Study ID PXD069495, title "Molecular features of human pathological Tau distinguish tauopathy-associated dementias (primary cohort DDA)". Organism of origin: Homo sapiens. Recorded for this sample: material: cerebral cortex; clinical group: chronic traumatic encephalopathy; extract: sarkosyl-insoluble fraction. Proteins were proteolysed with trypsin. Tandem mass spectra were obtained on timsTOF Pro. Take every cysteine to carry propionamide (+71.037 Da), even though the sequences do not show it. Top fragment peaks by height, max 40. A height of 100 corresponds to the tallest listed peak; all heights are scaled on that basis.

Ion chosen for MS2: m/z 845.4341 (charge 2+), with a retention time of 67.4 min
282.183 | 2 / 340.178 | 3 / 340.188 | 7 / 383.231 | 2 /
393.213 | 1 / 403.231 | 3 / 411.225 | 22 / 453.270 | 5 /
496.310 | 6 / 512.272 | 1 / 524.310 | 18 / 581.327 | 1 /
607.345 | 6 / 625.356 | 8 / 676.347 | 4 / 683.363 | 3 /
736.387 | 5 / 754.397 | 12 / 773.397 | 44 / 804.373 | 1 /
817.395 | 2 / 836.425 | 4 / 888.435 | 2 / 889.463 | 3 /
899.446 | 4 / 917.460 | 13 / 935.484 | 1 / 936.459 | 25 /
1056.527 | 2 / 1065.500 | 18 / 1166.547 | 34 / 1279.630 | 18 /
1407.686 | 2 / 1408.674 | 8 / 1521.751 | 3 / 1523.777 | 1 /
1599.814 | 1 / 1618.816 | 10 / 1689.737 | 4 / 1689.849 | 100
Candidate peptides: {"APLEITEYPCVEVR": "99%"}
Molecular formula: C75H120N18O24S | Monoisotopic mass: 1688.8444 Da | Share of listed intensity explained: 95% | From protein: Ankyrin-2 (ANK2, Q01484) | Location: 1607-1620 | Protein's organism: Homo sapiens | Order not shown by the fragments: C10-V11, E12-R14
Peak identities: 282.183 [b3+]; 340.188 [int(PLE)]; 383.231 [a4+]; 393.213 [b4-H2O+]; 403.231 [y3+]; 411.225 [b4+]; 453.270 [int(PLEI)]; 496.310 [a5+]; 524.310 [b5+]; 607.345 [b6-H2O+]; 625.356 [b6+]; 676.347 [y5+]; 683.363 [int(PLEITE)]; 736.387 [b7-H2O+]; 754.397 [b7+]; 773.397 [y6+]; 836.425 [prec-H2O++]; 889.463 [a8+]; 899.446 [b8-H2O+]; 917.460 [b8+]; 936.459 [y7+]; 1065.500 [y8+]; 1166.547 [y9+]; 1279.630 [y10+]; 1408.674 [y11+]; 1521.751 [y12+]; 1618.816 [y13+]; 1689.849 [prec+]